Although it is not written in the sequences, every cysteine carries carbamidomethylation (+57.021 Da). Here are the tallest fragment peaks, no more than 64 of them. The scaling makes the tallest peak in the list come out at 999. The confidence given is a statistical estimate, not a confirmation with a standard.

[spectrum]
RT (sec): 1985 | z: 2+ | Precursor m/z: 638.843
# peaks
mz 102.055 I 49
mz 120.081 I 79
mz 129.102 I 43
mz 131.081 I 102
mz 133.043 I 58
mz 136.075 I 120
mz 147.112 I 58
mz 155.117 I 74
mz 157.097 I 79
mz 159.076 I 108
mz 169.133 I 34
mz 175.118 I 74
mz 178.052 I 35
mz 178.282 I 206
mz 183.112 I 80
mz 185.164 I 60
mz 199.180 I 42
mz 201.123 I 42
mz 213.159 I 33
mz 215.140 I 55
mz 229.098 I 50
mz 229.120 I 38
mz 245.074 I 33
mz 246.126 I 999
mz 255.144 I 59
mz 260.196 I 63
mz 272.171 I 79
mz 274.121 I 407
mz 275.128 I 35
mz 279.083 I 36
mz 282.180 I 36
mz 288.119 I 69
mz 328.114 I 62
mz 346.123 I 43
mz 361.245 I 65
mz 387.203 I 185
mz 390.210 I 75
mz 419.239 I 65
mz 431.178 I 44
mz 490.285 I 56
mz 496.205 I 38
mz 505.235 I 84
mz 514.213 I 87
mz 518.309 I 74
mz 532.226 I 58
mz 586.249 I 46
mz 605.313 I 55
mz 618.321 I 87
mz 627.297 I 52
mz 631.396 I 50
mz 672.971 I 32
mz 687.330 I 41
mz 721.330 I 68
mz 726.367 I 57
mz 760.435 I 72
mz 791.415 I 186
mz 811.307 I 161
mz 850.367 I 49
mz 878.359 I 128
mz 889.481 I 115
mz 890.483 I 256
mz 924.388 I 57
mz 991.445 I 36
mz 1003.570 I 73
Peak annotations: a2 = 246.126 | b2 = 274.121 | y8 = 890.483 | y7 = 791.415 | b3 = 387.203 | y9 = 1003.570 | y3 = 361.245 | y2 = 260.196 | internal DET-H2O = 328.114 | internal IV-CO = 185.164 | y1 = 147.112 | a1 = 133.043 | y4 = 490.285 | y5 = 605.313 | internal TI = 215.140 | immonium E = 102.055 | internal SVDE = 431.178 | y1-H2O = 129.102 | internal DET = 346.123 | internal DE = 245.074 | internal IV = 213.159
First choice: CLIVSVDETIK
Estimated confidence: 0.99
Other contenders: none found
Modified residues: only the fixed ones
Matched intensity: 49%
Bond coverage: 8 of 10
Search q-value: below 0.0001
From protein: T-complex protein 1 subunit eta (CCT7, Q99832)
Precursor neutral mass: 1275.671 Da

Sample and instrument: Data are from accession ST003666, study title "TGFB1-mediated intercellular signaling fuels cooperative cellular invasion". The sample was sourced from Homo sapiens. Recorded for this sample: material: conditioned medium; strain: leader subpopulation. The sample was digested using trypsin. The peptide ions were fragmented by HCD; the mass spectrometer was Thermo Orbitrap Fusion Lumos Tribrid.